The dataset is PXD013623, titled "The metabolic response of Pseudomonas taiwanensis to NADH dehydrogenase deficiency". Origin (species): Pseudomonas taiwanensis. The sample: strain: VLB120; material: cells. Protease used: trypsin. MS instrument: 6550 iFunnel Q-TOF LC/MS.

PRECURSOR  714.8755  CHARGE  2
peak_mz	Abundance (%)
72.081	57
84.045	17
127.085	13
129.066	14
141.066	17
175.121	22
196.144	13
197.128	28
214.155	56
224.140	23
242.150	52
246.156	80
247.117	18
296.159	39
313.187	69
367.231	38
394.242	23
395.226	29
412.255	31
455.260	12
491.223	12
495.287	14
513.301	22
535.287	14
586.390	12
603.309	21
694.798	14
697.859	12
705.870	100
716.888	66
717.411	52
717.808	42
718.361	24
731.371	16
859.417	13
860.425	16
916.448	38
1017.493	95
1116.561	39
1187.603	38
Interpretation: QLAVTGQQIEDAR - 0.99
Mods: none
Formula: C59H101N19O22
Error: -0.3 ppm
Intensity explained: 67%
Source protein: 50S ribosome-binding GTPase (HU747_04750, A0ABR6V3X6)
Position in protein: 316-328
Taxon: Pseudomonas taiwanensis
Stretches of unproven order: Q1-L2, G6-Q7, I9-D11
Marked peaks:
  175.121 y1
  246.156 y2
  603.309 y5
  731.371 y6
  916.448 y8
  1017.493 y9
  1116.561 y10
  1187.603 y11
  242.150 b2
  313.187 b3
  412.255 b4
  513.301 b5
  224.140 b2-H2O
  296.159 b3-NH3
  394.242 b4-H2O
  395.226 b4-NH3
  495.287 b5-H2O
  214.155 a2
  705.870 parent-H2O(2+)
  72.081 immonium V
  84.045 immonium E-H2O